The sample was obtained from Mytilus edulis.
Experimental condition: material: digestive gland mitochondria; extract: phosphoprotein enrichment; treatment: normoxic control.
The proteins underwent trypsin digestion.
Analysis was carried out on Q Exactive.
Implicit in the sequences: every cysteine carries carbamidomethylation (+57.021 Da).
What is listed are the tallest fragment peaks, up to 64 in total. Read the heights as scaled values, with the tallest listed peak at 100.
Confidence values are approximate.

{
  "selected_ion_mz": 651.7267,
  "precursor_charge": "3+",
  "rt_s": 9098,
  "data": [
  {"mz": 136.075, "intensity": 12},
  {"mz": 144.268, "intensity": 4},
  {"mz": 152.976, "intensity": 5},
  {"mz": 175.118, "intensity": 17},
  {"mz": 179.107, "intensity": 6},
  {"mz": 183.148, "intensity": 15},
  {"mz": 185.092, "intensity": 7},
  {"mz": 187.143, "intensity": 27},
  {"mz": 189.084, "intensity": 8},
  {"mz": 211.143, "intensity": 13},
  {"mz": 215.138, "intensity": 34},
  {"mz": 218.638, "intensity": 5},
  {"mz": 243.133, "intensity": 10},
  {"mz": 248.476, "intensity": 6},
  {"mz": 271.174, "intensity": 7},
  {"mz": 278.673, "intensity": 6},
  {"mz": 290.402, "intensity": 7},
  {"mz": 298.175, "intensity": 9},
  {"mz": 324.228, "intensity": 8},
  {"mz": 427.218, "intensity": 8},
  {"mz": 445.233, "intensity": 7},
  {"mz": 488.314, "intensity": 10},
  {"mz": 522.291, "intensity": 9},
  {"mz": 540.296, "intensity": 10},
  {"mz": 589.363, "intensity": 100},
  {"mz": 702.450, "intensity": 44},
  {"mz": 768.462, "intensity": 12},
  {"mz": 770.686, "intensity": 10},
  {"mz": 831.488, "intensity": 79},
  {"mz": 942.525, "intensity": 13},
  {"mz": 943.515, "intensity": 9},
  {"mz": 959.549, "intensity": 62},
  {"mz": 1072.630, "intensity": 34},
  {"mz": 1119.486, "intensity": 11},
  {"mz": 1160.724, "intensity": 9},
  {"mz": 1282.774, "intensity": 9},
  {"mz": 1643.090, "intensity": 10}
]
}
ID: ITTLELPLIQEITTVLR
Confidence: 0.98
Molecular formula: C89H157N21O27
Precursor mass error: +1.3 ppm
Bonds covered: 9 of 16
Source protein: DOCK1 (MEDL_5182, A0A8S3Q4U3)
Protein's organism: Mytilus edulis
Order taken from the database: I1-T2, T3-L6, P7-L8, T14-L16
Identified fragments:
175.118: y1
488.314: y4
589.363: y5
702.450: y6
831.488: y7
959.549: y8
1072.630: y9
1282.774: y11
215.138: b2
271.174: y2-17
942.525: y8-17
298.175: b3-18
540.296: b5-18
187.143: a2
183.148: LP-28 internal
211.143: LP internal
243.133: LE internal
324.228: LPL internal